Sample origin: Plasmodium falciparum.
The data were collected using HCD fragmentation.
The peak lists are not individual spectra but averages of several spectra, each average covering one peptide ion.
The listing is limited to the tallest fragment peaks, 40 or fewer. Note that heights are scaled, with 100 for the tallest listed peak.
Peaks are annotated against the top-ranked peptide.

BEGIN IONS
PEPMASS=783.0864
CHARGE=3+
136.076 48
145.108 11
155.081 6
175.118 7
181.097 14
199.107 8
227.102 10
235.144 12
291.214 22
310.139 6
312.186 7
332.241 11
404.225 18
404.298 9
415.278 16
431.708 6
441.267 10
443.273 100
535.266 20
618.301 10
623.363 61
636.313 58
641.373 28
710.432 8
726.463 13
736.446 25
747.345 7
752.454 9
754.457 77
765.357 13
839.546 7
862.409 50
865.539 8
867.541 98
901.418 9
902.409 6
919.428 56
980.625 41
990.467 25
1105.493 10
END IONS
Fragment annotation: {"175.118": "y1 +R", "404.225": "y3 +TQ", "535.266": "y4 +M", "636.313": "y5 +T", "765.357": "y6 +E", "862.409": "y7 +P", "431.708": "y7^2", "919.428": "y8 +G", "990.467": "y9 +A", "1105.493": "y10 +D", "443.273": "b3 +[+144.1021]-IGQ", "641.373": "b5 +PT", "754.457": "b6 +L", "867.541": "b7 +L", "980.625": "b8 +L", "618.301": "y5-H2O", "747.345": "y6-H2O", "901.418": "y8-H2O", "902.409": "y8-NH3", "623.363": "b5-H2O", "736.446": "b6-H2O", "415.278": "a3", "726.463": "a6", "839.546": "a7", "155.081": "internal GP", "181.097": "internal PT-H2O", "199.107": "internal PT", "227.102": "internal PE", "136.076": "Imm-Y", "145.108": "intact tag"}
Proposed peptide: [+144.1021]-IGQPTLLLYVDAGPETMTQR, probability 99%
Mods: an iTRAQ 4-plex tag on the N-terminus